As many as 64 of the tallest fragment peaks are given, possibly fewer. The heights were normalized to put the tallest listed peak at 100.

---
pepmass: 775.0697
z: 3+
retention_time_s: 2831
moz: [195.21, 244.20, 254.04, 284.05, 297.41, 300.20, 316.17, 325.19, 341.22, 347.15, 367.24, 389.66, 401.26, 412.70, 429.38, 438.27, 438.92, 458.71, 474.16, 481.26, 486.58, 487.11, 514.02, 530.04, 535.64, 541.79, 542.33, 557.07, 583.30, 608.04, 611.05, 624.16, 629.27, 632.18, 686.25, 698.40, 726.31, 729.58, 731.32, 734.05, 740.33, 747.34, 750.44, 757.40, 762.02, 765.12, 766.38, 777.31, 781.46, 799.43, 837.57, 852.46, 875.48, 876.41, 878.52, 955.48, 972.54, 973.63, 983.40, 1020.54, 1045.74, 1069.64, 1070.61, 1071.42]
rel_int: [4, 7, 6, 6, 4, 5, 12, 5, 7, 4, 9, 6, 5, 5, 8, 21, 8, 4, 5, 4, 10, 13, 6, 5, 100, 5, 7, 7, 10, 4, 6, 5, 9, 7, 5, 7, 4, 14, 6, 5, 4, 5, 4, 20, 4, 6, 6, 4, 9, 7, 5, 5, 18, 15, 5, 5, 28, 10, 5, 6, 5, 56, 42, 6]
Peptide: GPVAGTGASTPEGTAPPPPTAPAPPK - fairly high
Chemical formula: C103H163N27O34
Precursor error: +0.7 ppm
Matched intensity: 54%
Bond coverage: 9 of 25
From protein: Nonsense-mediated mRNA decay factor SMG9 (Smg9, Q9DB90)
Location: 109-134
Observed mass: 2322.187 Da
Explained peaks: 244.20: y2, 341.22: y3, 875.48: y9, 438.27: y9++, 972.54: y10, 487.11: y10++, 1069.64: y11, 535.64: y11++, 325.19: b4, 698.40: b9, 799.43: b10, 541.79: b13++, 781.46: b10-H2O, 878.52: b11-H2O, 583.30: a8 or b14-H2O++, 973.63: y10 M+1, 1070.61: y11 M+1

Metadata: Organism of origin: Mus musculus. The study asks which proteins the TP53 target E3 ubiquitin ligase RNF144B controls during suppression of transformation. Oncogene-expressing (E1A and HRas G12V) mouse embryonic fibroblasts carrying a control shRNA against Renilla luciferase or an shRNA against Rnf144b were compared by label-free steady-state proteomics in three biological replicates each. Sample conditions: material: oncogene-expressing (E1A, HRas G12V) mouse embryonic fibroblasts; genotype: control shRNA (Renilla); medium: DMEM with 10% FBS. The proteins underwent trypsin digestion. The measurements used Orbitrap Eclipse as the mass spectrometer and HCD for fragmentation. Fragment m/z values are accurate only to about 0.5.